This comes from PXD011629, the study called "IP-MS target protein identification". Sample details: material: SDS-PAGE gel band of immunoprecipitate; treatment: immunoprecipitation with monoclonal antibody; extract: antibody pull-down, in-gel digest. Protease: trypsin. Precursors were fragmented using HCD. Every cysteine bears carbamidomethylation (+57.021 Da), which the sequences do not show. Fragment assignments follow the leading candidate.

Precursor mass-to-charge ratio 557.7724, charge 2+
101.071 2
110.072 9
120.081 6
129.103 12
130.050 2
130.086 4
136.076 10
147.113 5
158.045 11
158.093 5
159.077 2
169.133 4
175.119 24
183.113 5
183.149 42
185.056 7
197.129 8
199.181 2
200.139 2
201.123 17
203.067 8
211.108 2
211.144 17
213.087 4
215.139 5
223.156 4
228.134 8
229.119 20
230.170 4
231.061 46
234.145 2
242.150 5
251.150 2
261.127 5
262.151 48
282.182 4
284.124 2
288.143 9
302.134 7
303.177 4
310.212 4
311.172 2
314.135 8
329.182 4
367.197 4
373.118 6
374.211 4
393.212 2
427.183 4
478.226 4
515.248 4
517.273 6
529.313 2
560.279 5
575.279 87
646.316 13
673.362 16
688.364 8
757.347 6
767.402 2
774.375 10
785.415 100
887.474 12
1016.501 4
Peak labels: [(175.119, "y1+ +R"), (262.151, "y2+ +S"), (478.226, "y4+ +TD"), (575.279, "y5+ +P"), (288.143, "y5++"), (688.364, "y6+ +L"), (785.415, "y7+ +P"), (393.212, "y7++"), (231.061, "b2+ +N[Deamidated]D"), (427.183, "b4+ +VP"), (158.093, "y1-NH3+"), (767.402, "y7-H2O+"), (203.067, "a2+"), (302.134, "a3+"), (169.133, "VP-CO internal"), (183.149, "PL-CO internal"), (197.129, "VP internal"), (211.144, "PL internal"), (310.212, "VPL internal"), (314.135, "PTD internal")]
Potential peptides:
1) N[Deamidated]DVPLPTDSR, 0.98
Mods: deamidation on N1 | Molecular formula: C46H75N13O19 | Calculated mass: 1113.5302 Da | Cleavages seen: 7 of 9 | Taxon: Homo sapiens